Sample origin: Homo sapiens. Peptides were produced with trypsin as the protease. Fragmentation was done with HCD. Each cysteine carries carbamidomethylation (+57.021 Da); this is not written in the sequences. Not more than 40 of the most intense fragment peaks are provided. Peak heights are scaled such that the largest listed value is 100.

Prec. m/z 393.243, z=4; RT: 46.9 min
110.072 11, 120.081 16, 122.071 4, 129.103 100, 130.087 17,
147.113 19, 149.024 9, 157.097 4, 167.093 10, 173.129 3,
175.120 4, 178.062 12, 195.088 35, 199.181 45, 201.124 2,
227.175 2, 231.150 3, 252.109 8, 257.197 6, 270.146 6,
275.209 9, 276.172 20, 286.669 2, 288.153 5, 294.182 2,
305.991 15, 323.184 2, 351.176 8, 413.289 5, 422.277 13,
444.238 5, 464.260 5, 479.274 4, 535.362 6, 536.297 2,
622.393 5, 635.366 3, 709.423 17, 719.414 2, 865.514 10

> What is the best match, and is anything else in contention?
LIGHGVKGVSSLFKK, secure

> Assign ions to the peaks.
Imm-H 110.072, Imm-F 120.081, y1-H2O 129.103, y1-NH3 130.087, y1 147.113, a2 199.181, b2 227.175, internal-GHG 252.109, y2-H2O 257.197, y2 275.209, internal-GHGV 351.176, y3 422.277, y4 535.362, y5 622.393, y12-NH3²⁺ 635.366, y6 709.423, y8 865.514

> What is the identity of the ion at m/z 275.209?
m/z: 275.209 | Ion: y2 | Description: the last 2 residues (KK), charge 1+

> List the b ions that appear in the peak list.
b2.

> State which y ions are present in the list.
y1, y2, y3, y4, y5, y6 and y8.

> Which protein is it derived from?
Guanylate-binding protein 6 (GBP6, Q6ZN66), residues 614 to 628.